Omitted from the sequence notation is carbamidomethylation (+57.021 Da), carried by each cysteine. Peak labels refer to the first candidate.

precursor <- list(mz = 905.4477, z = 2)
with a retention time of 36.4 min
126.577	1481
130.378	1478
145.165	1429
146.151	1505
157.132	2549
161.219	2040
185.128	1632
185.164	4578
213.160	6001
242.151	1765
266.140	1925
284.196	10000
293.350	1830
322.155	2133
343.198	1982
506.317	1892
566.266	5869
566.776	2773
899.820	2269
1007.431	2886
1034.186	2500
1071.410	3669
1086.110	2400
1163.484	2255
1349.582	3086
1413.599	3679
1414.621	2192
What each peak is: 322.155 (y2), 1071.410 (y9), 1413.599 (y12), 213.160 (b2), 284.196 (b3), 1007.431 (y9-CH4SO), 185.164 (a2), 343.198 (internal-ITQ)
Sequence: VIAITQLTSTSEEDM(ox)R
Assignment confidence: strong, 90%
PTMs: oxidation on M15
Precursor error: -1.0 ppm
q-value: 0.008

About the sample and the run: Proteins were subjected to digestion with trypsin. Instrument and fragmentation method: Q Exactive HF, HCD.